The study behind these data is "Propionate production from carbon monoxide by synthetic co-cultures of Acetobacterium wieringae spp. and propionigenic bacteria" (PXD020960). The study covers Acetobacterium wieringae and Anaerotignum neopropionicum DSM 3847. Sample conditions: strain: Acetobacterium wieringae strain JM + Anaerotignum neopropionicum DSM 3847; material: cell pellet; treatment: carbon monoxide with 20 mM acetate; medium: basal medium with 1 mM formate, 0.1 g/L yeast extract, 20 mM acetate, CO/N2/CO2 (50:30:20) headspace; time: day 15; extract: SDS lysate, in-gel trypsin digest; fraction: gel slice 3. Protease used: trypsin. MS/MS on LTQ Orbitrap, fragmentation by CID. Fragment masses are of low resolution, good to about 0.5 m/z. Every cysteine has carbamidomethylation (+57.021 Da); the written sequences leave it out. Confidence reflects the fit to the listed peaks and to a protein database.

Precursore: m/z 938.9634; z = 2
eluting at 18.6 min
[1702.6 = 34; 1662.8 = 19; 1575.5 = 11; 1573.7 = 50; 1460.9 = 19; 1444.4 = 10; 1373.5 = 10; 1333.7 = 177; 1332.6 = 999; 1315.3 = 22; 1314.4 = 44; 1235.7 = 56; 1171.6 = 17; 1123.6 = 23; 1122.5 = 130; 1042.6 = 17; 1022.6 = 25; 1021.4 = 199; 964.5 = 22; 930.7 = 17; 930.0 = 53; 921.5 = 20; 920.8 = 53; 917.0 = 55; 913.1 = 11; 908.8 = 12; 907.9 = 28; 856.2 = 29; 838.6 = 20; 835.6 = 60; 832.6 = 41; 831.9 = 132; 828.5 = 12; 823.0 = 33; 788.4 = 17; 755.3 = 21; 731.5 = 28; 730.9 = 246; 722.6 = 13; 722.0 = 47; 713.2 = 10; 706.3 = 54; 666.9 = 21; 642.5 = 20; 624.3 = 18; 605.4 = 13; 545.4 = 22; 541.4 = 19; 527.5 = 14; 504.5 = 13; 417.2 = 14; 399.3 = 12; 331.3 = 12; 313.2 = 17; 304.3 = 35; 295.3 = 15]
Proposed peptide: TISDKPLTGEETTAEER
Confidence: confident, 99%
Chemical formula: C77H129N21O33
Calculated monoisotopic mass: 1875.9062 Da
Share of listed intensity explained: 80%
Backbone bonds with an ion: 11 of 16
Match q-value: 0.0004
Organism: Anaerotignum neopropionicum
Peptide ends: one end was not made by the enzyme
Ions assigned: y_2 = 304.3, b_5 = 545.4, b_6 = 642.5, y_12^2 = 666.9, y_6 = 706.3, y_13-H2O^2 = 722.0, y_13^2 = 730.9, b_7 = 755.3, y_15-H2O^2 = 823.0, y_15^2 = 831.9, y_7 = 835.6, b_8 = 856.2, parent-H2O^2 = 930.0, y_8 = 964.5, y_9 = 1021.4, y_9 M+1 = 1022.6, b_10 = 1042.6, y_10 = 1122.5, y_10 M+1 = 1123.6, b_11 = 1171.6, y_11 = 1235.7, y_12 = 1332.6, y_12 M+1 = 1333.7, b_15 = 1573.7, b_16 = 1702.6